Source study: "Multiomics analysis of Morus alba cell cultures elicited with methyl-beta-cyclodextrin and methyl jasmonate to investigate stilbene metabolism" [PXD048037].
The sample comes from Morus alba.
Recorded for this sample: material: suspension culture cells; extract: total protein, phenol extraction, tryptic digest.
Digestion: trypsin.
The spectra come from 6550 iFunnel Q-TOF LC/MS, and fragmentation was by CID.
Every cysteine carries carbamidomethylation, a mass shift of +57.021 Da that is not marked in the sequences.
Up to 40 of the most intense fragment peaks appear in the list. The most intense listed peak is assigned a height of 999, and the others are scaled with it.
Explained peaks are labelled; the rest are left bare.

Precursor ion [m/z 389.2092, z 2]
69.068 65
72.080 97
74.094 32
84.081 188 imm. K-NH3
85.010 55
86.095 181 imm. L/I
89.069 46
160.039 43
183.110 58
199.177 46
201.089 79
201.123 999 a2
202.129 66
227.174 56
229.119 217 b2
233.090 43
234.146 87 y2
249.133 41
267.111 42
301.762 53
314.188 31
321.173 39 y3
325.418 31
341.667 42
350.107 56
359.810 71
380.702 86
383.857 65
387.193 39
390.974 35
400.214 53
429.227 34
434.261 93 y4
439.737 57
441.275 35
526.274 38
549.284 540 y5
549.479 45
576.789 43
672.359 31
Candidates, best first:
  DIDISSK 0.80
Neutral mass: 776.404 Da